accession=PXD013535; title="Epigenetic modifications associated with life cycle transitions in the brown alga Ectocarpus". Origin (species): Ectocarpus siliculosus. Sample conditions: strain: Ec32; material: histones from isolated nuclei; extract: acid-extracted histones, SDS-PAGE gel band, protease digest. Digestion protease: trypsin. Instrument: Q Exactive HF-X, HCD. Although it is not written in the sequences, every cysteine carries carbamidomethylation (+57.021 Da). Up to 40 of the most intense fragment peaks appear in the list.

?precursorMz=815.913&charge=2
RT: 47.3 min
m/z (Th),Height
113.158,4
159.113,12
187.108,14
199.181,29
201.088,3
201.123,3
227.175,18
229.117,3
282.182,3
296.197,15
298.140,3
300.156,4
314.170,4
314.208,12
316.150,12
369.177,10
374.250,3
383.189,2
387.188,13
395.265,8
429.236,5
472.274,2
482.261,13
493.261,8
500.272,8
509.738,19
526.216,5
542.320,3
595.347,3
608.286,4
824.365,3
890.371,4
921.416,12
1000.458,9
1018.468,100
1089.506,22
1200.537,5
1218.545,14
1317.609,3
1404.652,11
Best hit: LISVEAPPSEDGTTSK
Match probability: 99%
Other contenders: none
Modifications: none
Matched intensity: 88%
Backbone bonds with an ion: 9 of 15
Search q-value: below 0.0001
Protein: rRNA 2'-O-methyltransferase fibrillarin (Esi_0055_0035, D7G473)
Protein positions: 43-58
Measured neutral mass: 1629.811 Da
Ions assigned:
159.113: internal SV-28
187.108: internal SV
199.181: a2
201.088: internal EA
201.123: internal IS
227.175: b2
229.117: internal VE
296.197: b3-18
298.140: internal EAP
300.156: internal VEA
314.208: b3
316.150: internal SVE
387.188: internal SVEA
395.265: b4-18
429.236: internal ISVE
493.261: y5
509.738: y10(2+)
526.216: internal PPSED
542.320: b5
595.347: b6-18
608.286: y6
824.365: y8
921.416: y9
1000.458: y10-18
1018.468: y10
1089.506: y11
1200.537: y12-18
1218.545: y12
1317.609: y13
1404.652: y14